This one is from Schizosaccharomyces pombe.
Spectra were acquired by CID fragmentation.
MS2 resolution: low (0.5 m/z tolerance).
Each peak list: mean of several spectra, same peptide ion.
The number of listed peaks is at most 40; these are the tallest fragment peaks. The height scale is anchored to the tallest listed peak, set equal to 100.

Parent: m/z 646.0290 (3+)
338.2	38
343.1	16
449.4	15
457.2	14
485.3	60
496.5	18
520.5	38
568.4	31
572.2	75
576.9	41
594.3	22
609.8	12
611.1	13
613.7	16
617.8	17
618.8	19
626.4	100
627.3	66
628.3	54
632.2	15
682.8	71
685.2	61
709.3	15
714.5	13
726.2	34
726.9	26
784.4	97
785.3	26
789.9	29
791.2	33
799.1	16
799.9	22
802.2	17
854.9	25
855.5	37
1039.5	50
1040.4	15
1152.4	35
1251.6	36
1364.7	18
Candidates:
- ILISQIWNAIVISM(+15.99)YR: firm
Formula: C90H146N22O23S | Backbone bonds with an ion: 8 of 15 | Source protein: 1,3-beta-glucan synthase component bgs4 (bgs4, O74475) | Position in protein: 813-828 | Residues the ladder does not order: S4-A9, Y15-R16
Explained peaks:
b11²⁺: 626.4
y6: 784.4
y4: 572.2
b12²⁺: 682.8
y5: 685.2
b9: 1039.5
b10²⁺: 576.9
b9²⁺: 520.5
y2: 338.2
y14²⁺: 855.5
b11: 1251.6
b13²⁺: 726.2
b14-H2O²⁺: 791.2
y13-H2O²⁺: 789.9
y6+i: 785.3
b14²⁺: 799.9
b12: 1364.7
b11-H2O²⁺ or b11-NH3²⁺: 617.8
y13²⁺: 799.1
y5²⁺: 343.1
y7²⁺: 449.4
b9+i: 1040.4